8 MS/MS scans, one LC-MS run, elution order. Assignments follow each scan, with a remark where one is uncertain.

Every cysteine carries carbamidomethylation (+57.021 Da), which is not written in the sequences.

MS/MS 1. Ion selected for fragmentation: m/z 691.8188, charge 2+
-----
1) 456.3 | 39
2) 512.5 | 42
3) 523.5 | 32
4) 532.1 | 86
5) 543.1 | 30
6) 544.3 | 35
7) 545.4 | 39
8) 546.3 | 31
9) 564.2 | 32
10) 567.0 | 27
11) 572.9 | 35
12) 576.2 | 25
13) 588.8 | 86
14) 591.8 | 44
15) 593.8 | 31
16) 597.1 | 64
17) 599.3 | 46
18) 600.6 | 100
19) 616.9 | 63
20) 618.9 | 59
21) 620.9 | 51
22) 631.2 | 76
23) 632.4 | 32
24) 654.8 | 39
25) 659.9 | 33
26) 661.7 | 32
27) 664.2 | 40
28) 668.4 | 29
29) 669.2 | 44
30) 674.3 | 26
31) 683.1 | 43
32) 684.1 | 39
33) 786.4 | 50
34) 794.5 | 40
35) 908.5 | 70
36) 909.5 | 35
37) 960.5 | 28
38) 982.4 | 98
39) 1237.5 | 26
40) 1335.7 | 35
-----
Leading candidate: GSSDQNYVTAQGR (fairly high, 90%)
Modified residues: none; Molecular formula: C55H87N19O23; Theoretical neutral mass: 1381.6222 Da; Mass error: +0.6 ppm; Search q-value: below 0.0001; Residues the ladder does not order: G1-S3, D4-Q5, T9-R13
Interpreted peaks:
-----
1) 456.3 | 39 [none]
2) 512.5 | 42 [none]
3) 523.5 | 32 [none]
4) 532.1 | 86 [y5+]
5) 543.1 | 30 [none]
6) 544.3 | 35 [none]
7) 545.4 | 39 [none]
8) 546.3 | 31 [none]
9) 564.2 | 32 [none]
10) 567.0 | 27 [y10-H2O++]
11) 572.9 | 35 [none]
12) 576.2 | 25 [y10++]
13) 588.8 | 86 [none]
14) 591.8 | 44 [none]
15) 593.8 | 31 [none]
16) 597.1 | 64 [none]
17) 599.3 | 46 [none]
18) 600.6 | 100 [none]
19) 616.9 | 63 [none]
20) 618.9 | 59 [none]
21) 620.9 | 51 [none]
22) 631.2 | 76 [y6+]
23) 632.4 | 32 [none]
24) 654.8 | 39 [none]
25) 659.9 | 33 [none]
26) 661.7 | 32 [none]
27) 664.2 | 40 [none]
28) 668.4 | 29 [none]
29) 669.2 | 44 [none]
30) 674.3 | 26 [none]
31) 683.1 | 43 [p-H2O++]
32) 684.1 | 39 [none]
33) 786.4 | 50 [none]
34) 794.5 | 40 [y7+]
35) 908.5 | 70 [y8+]
36) 909.5 | 35 [y8+ isotope]
37) 960.5 | 28 [none]
38) 982.4 | 98 [none]
39) 1237.5 | 26 [none]
40) 1335.7 | 35 [none]
-----

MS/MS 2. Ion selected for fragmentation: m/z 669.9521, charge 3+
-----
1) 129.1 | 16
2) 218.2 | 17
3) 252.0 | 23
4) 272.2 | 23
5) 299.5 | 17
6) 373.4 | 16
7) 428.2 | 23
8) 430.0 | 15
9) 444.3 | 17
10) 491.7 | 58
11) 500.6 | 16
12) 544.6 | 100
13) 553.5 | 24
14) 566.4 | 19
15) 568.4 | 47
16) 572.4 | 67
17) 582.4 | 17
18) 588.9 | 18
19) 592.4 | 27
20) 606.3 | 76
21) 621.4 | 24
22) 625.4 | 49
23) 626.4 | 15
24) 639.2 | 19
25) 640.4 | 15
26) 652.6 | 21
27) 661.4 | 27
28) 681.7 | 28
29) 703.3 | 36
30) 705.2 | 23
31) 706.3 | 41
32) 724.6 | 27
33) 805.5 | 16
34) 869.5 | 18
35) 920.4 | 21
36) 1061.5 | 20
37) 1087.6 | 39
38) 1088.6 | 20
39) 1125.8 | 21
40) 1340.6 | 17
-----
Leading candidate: ASAEAAPASGDCDVNMQDAK (fairly high, 90%)
Modified residues: only the fixed ones; Molecular formula: C78H126N24O34S2; Theoretical neutral mass: 2006.8310 Da; Mass error: +1.7 ppm; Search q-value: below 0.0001; Residues the ladder does not order: A1-C12, M16-D18, A19-K20
Interpreted peaks:
-----
1) 129.1 | 16 [y1-H2O+]
2) 218.2 | 17 [y2+]
3) 252.0 | 23 [none]
4) 272.2 | 23 [none]
5) 299.5 | 17 [none]
6) 373.4 | 16 [none]
7) 428.2 | 23 [none]
8) 430.0 | 15 [none]
9) 444.3 | 17 [y4-NH3+]
10) 491.7 | 58 [none]
11) 500.6 | 16 [none]
12) 544.6 | 100 [b12++]
13) 553.5 | 24 [none]
14) 566.4 | 19 [none]
15) 568.4 | 47 [none]
16) 572.4 | 67 [none]
17) 582.4 | 17 [none]
18) 588.9 | 18 [none]
19) 592.4 | 27 [y5+]
20) 606.3 | 76 [none]
21) 621.4 | 24 [none]
22) 625.4 | 49 [none]
23) 626.4 | 15 [none]
24) 639.2 | 19 [none]
25) 640.4 | 15 [none]
26) 652.6 | 21 [none]
27) 661.4 | 27 [y12-H2O++]
28) 681.7 | 28 [none]
29) 703.3 | 36 [none]
30) 705.2 | 23 [none]
31) 706.3 | 41 [y6+]
32) 724.6 | 27 [none]
33) 805.5 | 16 [y7+]
34) 869.5 | 18 [none]
35) 920.4 | 21 [y8+]
36) 1061.5 | 20 [none]
37) 1087.6 | 39 [none]
38) 1088.6 | 20 [none]
39) 1125.8 | 21 [none]
40) 1340.6 | 17 [none]
-----

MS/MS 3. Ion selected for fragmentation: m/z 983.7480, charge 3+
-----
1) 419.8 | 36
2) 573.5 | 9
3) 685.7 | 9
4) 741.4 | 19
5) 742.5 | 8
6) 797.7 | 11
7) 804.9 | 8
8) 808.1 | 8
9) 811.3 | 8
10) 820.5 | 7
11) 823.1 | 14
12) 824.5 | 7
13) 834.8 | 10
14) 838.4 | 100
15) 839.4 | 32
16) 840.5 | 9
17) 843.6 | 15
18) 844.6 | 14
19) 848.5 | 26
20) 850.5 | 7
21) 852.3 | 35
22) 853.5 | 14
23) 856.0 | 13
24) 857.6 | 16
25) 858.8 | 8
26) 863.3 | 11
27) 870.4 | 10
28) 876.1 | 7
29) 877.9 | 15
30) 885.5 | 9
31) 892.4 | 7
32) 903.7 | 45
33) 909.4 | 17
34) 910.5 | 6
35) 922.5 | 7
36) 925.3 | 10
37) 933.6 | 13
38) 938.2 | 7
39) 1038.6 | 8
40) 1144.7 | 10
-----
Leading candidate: MYQGGAGGEAGGPGASGM(+15.99)DEDEAPPASGGAGPK (low, 45%); alternatively M(+15.99)YQGGAGGEAGGPGASGMDEDEAPPASGGAGPK (very low, 15%)
Interpreted peaks (top candidate):
-----
1) 419.8 | 36 [y10++]
2) 573.5 | 9 [y7+]
3) 685.7 | 9 [none]
4) 741.4 | 19 [y9+]
5) 742.5 | 8 [y9+ isotope]
6) 797.7 | 11 [none]
7) 804.9 | 8 [none]
8) 808.1 | 8 [none]
9) 811.3 | 8 [none]
10) 820.5 | 7 [y10-H2O+]
11) 823.1 | 14 [none]
12) 824.5 | 7 [none]
13) 834.8 | 10 [b19++]
14) 838.4 | 100 [y10+]
15) 839.4 | 32 [y10+ isotope]
16) 840.5 | 9 [none]
17) 843.6 | 15 [none]
18) 844.6 | 14 [none]
19) 848.5 | 26 [none]
20) 850.5 | 7 [none]
21) 852.3 | 35 [none]
22) 853.5 | 14 [none]
23) 856.0 | 13 [none]
24) 857.6 | 16 [none]
25) 858.8 | 8 [none]
26) 863.3 | 11 [none]
27) 870.4 | 10 [none]
28) 876.1 | 7 [none]
29) 877.9 | 15 [none]
30) 885.5 | 9 [none]
31) 892.4 | 7 [y11-NH3+]
32) 903.7 | 45 [none]
33) 909.4 | 17 [y11+]
34) 910.5 | 6 [y11+ isotope]
35) 922.5 | 7 [b10+]
36) 925.3 | 10 [none]
37) 933.6 | 13 [none]
38) 938.2 | 7 [none]
39) 1038.6 | 8 [y12+]
40) 1144.7 | 10 [b25-H2O++]
-----

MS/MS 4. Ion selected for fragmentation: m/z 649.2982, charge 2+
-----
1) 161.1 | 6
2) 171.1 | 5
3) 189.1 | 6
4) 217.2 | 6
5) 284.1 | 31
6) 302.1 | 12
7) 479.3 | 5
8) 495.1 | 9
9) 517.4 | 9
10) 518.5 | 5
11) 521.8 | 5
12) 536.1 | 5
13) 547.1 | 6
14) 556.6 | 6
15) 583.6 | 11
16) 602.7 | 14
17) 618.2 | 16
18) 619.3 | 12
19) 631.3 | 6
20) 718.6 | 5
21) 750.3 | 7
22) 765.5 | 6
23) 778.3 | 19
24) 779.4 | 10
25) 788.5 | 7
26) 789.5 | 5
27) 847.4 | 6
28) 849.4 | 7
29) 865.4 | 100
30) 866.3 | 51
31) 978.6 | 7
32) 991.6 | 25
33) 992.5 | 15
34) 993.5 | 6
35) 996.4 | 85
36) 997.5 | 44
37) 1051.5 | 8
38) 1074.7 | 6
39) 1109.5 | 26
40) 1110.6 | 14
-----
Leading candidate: STIMSCTNRVE (high, 99%)
Modified residues: only the fixed ones; Molecular formula: C50H88N16O20S2; Theoretical neutral mass: 1296.5802 Da; Mass error: +1.3 ppm; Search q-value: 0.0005; Residues the ladder does not order: S1-T2, N8-R9, V10-E11
Interpreted peaks:
-----
1) 161.1 | 6 [a2+]
2) 171.1 | 5 [b2-H2O+]
3) 189.1 | 6 [b2+]
4) 217.2 | 6 [none]
5) 284.1 | 31 [b3-H2O+]
6) 302.1 | 12 [b3+]
7) 479.3 | 5 [none]
8) 495.1 | 9 [none]
9) 517.4 | 9 [y4+]
10) 518.5 | 5 [none]
11) 521.8 | 5 [none]
12) 536.1 | 5 [none]
13) 547.1 | 6 [none]
14) 556.6 | 6 [none]
15) 583.6 | 11 [none]
16) 602.7 | 14 [none]
17) 618.2 | 16 [y5+]
18) 619.3 | 12 [none]
19) 631.3 | 6 [none]
20) 718.6 | 5 [none]
21) 750.3 | 7 [none]
22) 765.5 | 6 [none]
23) 778.3 | 19 [y6+]
24) 779.4 | 10 [y6+ isotope]
25) 788.5 | 7 [none]
26) 789.5 | 5 [none]
27) 847.4 | 6 [y7-H2O+]
28) 849.4 | 7 [none]
29) 865.4 | 100 [y7+]
30) 866.3 | 51 [y7+ isotope]
31) 978.6 | 7 [none]
32) 991.6 | 25 [none]
33) 992.5 | 15 [none]
34) 993.5 | 6 [none]
35) 996.4 | 85 [y8+]
36) 997.5 | 44 [y8+ isotope]
37) 1051.5 | 8 [b9+]
38) 1074.7 | 6 [none]
39) 1109.5 | 26 [y9+]
40) 1110.6 | 14 [y9+ isotope]
-----

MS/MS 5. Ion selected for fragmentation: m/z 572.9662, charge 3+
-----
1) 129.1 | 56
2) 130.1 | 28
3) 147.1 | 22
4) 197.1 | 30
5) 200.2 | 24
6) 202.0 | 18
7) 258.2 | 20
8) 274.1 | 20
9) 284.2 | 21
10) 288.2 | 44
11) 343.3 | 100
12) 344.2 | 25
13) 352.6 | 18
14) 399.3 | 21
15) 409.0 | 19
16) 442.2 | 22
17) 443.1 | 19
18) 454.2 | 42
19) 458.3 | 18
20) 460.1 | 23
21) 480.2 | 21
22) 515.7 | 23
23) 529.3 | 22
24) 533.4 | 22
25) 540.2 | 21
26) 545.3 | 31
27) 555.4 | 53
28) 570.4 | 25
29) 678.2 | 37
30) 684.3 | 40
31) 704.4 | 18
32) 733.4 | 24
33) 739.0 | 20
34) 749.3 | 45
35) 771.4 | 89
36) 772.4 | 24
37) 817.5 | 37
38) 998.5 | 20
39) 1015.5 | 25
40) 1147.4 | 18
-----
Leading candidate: AKEILM(+15.99)DESNVQPVK (high, 99%)
Modified residues: oxidation on M6; Molecular formula: C73H125N19O26S; Theoretical neutral mass: 1715.8764 Da; Mass error: +0.2 ppm; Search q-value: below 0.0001; Residues the ladder does not order: A1-K2, E3-I4, V11-Q12, P13-V14
Interpreted peaks:
-----
1) 129.1 | 56 [y1-H2O+]
2) 130.1 | 28 [none]
3) 147.1 | 22 [y1+]
4) 197.1 | 30 [none]
5) 200.2 | 24 [b2+]
6) 202.0 | 18 [none]
7) 258.2 | 20 [none]
8) 274.1 | 20 [none]
9) 284.2 | 21 [none]
10) 288.2 | 44 [none]
11) 343.3 | 100 [y3+]
12) 344.2 | 25 [none]
13) 352.6 | 18 [none]
14) 399.3 | 21 [none]
15) 409.0 | 19 [none]
16) 442.2 | 22 [b4+]
17) 443.1 | 19 [none]
18) 454.2 | 42 [y4-NH3+]
19) 458.3 | 18 [none]
20) 460.1 | 23 [none]
21) 480.2 | 21 [none]
22) 515.7 | 23 [none]
23) 529.3 | 22 [none]
24) 533.4 | 22 [none]
25) 540.2 | 21 [none]
26) 545.3 | 31 [none]
27) 555.4 | 53 [b5+]
28) 570.4 | 25 [y5+]
29) 678.2 | 37 [none]
30) 684.3 | 40 [y6+]
31) 704.4 | 18 [none]
32) 733.4 | 24 [none]
33) 739.0 | 20 [none]
34) 749.3 | 45 [none]
35) 771.4 | 89 [y7+]
36) 772.4 | 24 [y7+ isotope]
37) 817.5 | 37 [b7+]
38) 998.5 | 20 [y9-NH3+]
39) 1015.5 | 25 [y9+]
40) 1147.4 | 18 [none]
-----

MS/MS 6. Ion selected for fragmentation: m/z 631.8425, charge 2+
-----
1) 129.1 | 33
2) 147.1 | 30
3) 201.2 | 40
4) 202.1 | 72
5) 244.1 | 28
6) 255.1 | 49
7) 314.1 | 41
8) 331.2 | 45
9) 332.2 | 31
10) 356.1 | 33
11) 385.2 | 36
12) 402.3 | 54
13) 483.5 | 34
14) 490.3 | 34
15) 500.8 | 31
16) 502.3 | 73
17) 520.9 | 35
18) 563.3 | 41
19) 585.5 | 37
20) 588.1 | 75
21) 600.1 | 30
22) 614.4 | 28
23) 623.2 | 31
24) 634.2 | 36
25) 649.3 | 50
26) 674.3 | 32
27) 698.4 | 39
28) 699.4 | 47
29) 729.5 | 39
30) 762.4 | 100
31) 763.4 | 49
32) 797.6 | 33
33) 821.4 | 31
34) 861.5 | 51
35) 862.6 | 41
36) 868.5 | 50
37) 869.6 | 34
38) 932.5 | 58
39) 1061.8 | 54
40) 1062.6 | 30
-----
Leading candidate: SNEAVLM(+15.99)GIGKK (high, 99%)
Modified residues: oxidation on M7; Molecular formula: C53H95N15O18S; Theoretical neutral mass: 1261.6700 Da; Mass error: +0.3 ppm; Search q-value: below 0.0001; Residues the ladder does not order: S1-N2, G8-K11
Interpreted peaks:
-----
1) 129.1 | 33 [none]
2) 147.1 | 30 [y1+]
3) 201.2 | 40 [none]
4) 202.1 | 72 [b2+]
5) 244.1 | 28 [none]
6) 255.1 | 49 [none]
7) 314.1 | 41 [b3-NH3+ or y3-H2O+]
8) 331.2 | 45 [b3+]
9) 332.2 | 31 [none]
10) 356.1 | 33 [none]
11) 385.2 | 36 [b4-NH3+]
12) 402.3 | 54 [b4+]
13) 483.5 | 34 [none]
14) 490.3 | 34 [none]
15) 500.8 | 31 [none]
16) 502.3 | 73 [y5+]
17) 520.9 | 35 [none]
18) 563.3 | 41 [none]
19) 585.5 | 37 [none]
20) 588.1 | 75 [none]
21) 600.1 | 30 [none]
22) 614.4 | 28 [b6+]
23) 623.2 | 31 [p-H2O++]
24) 634.2 | 36 [none]
25) 649.3 | 50 [y6+]
26) 674.3 | 32 [none]
27) 698.4 | 39 [none]
28) 699.4 | 47 [none]
29) 729.5 | 39 [none]
30) 762.4 | 100 [y7+]
31) 763.4 | 49 [y7+ isotope]
32) 797.6 | 33 [none]
33) 821.4 | 31 [none]
34) 861.5 | 51 [y8+]
35) 862.6 | 41 [none]
36) 868.5 | 50 [none]
37) 869.6 | 34 [none]
38) 932.5 | 58 [y9+]
39) 1061.8 | 54 [y10+]
40) 1062.6 | 30 [y10+ isotope]
-----

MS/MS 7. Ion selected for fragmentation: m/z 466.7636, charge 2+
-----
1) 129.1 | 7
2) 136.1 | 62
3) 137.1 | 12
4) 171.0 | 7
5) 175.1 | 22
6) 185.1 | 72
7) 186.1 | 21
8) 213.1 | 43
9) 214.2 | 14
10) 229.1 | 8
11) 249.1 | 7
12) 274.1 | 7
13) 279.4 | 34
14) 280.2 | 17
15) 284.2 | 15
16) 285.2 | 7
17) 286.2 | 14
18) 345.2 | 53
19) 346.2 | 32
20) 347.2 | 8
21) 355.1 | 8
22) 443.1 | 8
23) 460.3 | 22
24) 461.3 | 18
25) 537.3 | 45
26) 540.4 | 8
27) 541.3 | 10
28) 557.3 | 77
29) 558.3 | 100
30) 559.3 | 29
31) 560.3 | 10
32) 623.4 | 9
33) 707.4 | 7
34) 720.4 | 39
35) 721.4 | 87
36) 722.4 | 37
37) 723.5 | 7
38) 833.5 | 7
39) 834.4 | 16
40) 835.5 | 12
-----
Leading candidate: VLYPDAVR (high, 99%)
Modified residues: none; Molecular formula: C43H69N11O12; Theoretical neutral mass: 931.5127 Da; Mass error: -0.1 ppm; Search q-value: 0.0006; Residues the ladder does not order: none
Interpreted peaks:
-----
1) 129.1 | 7 [none]
2) 136.1 | 62 [immonium Y]
3) 137.1 | 12 [none]
4) 171.0 | 7 [none]
5) 175.1 | 22 [y1+]
6) 185.1 | 72 [a2+]
7) 186.1 | 21 [none]
8) 213.1 | 43 [b2+]
9) 214.2 | 14 [none]
10) 229.1 | 8 [none]
11) 249.1 | 7 [none]
12) 274.1 | 7 [y2+]
13) 279.4 | 34 [y5++]
14) 280.2 | 17 [none]
15) 284.2 | 15 [none]
16) 285.2 | 7 [none]
17) 286.2 | 14 [none]
18) 345.2 | 53 [y3+]
19) 346.2 | 32 [none]
20) 347.2 | 8 [none]
21) 355.1 | 8 [none]
22) 443.1 | 8 [y4-NH3+]
23) 460.3 | 22 [y4+]
24) 461.3 | 18 [none]
25) 537.3 | 45 [none]
26) 540.4 | 8 [y5-NH3+]
27) 541.3 | 10 [none]
28) 557.3 | 77 [y5+]
29) 558.3 | 100 [none]
30) 559.3 | 29 [none]
31) 560.3 | 10 [none]
32) 623.4 | 9 [none]
33) 707.4 | 7 [none]
34) 720.4 | 39 [y6+]
35) 721.4 | 87 [none]
36) 722.4 | 37 [none]
37) 723.5 | 7 [none]
38) 833.5 | 7 [y7+]
39) 834.4 | 16 [none]
40) 835.5 | 12 [none]
-----

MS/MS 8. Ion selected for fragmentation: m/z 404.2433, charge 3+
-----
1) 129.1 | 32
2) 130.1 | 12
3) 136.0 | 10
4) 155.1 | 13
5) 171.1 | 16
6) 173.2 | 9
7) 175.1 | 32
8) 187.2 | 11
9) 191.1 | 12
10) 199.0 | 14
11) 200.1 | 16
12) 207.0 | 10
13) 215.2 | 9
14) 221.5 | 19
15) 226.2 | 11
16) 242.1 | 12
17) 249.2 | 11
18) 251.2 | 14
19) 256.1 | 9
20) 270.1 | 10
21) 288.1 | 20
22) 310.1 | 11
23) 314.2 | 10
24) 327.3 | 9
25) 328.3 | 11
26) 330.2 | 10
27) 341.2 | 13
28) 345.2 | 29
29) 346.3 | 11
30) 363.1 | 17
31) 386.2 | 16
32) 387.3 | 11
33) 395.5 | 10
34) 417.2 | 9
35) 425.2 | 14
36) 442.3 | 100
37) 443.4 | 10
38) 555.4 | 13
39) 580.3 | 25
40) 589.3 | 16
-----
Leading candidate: LKVVDVDPGLR (high, 99%)
Modified residues: none; Molecular formula: C54H95N15O16; Theoretical neutral mass: 1209.7081 Da; Mass error: -0.0 ppm; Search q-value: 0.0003; Residues the ladder does not order: L1-K2, V6-D7
Interpreted peaks:
-----
1) 129.1 | 32 [none]
2) 130.1 | 12 [none]
3) 136.0 | 10 [none]
4) 155.1 | 13 [none]
5) 171.1 | 16 [b3++]
6) 173.2 | 9 [none]
7) 175.1 | 32 [y1+]
8) 187.2 | 11 [none]
9) 191.1 | 12 [none]
10) 199.0 | 14 [none]
11) 200.1 | 16 [none]
12) 207.0 | 10 [none]
13) 215.2 | 9 [none]
14) 221.5 | 19 [none]
15) 226.2 | 11 [none]
16) 242.1 | 12 [b2+]
17) 249.2 | 11 [none]
18) 251.2 | 14 [none]
19) 256.1 | 9 [none]
20) 270.1 | 10 [none]
21) 288.1 | 20 [y2+]
22) 310.1 | 11 [none]
23) 314.2 | 10 [none]
24) 327.3 | 9 [none]
25) 328.3 | 11 [none]
26) 330.2 | 10 [none]
27) 341.2 | 13 [b3+]
28) 345.2 | 29 [y3+]
29) 346.3 | 11 [none]
30) 363.1 | 17 [none]
31) 386.2 | 16 [y7++]
32) 387.3 | 11 [none]
33) 395.5 | 10 [none]
34) 417.2 | 9 [none]
35) 425.2 | 14 [none]
36) 442.3 | 100 [y4+]
37) 443.4 | 10 [y4+ isotope]
38) 555.4 | 13 [b5+]
39) 580.3 | 25 [none]
40) 589.3 | 16 [none]
-----

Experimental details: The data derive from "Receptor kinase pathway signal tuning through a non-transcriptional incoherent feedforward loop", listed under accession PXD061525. Species of origin: Arabidopsis thaliana. Recorded for this sample: treatment: CLE45 peptide; material: roots; dose: 20 nM; time: 3 h treatment; extract: anti-GFP immunoprecipitate, gel lane 15-250 kDa. Protease for the digest: trypsin. Measured on Orbitrap Fusion. Low-resolution MS/MS; allow 0.5 m/z on fragment masses.